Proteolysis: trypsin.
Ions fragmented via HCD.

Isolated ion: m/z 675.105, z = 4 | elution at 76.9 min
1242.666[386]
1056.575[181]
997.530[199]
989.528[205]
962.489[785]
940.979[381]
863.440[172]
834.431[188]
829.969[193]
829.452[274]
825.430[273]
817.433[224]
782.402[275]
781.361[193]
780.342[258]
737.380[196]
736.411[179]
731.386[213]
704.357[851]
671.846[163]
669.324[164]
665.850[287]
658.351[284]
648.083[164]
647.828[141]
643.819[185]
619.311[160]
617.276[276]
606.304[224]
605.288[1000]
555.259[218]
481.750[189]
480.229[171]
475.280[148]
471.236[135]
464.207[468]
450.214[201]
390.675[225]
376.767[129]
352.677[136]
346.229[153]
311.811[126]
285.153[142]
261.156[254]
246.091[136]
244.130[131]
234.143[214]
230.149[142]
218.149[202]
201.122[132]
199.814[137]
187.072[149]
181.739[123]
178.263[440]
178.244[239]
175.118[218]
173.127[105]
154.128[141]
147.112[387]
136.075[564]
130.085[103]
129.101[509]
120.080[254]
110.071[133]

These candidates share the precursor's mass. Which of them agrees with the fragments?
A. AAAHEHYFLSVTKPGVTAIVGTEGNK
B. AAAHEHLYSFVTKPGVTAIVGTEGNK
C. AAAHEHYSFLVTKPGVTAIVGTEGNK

The answer is A, AAAHEHYFLSVTKPGVTAIVGTEGNK.

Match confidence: 99%
Annotation:
110.071  immonium H
120.080  immonium F
129.101  y1-H2O
130.085  y1-NH3
136.075  immonium Y
147.112  y1
173.127  LS-CO internal
187.072  EG internal
201.122  LS internal
230.149  TK internal
244.130  y2-NH3
261.156  y2
352.677  y7²⁺
390.675  b7²⁺
464.207  b8²⁺
480.229  b5
555.259  b10-H2O²⁺
605.288  y6
617.276  b6
704.357  y7
736.411  y15²⁺
780.342  b7
817.433  y8
829.452  y17²⁺
940.979  b18²⁺
989.528  y10
997.530  b19²⁺
1242.666  y13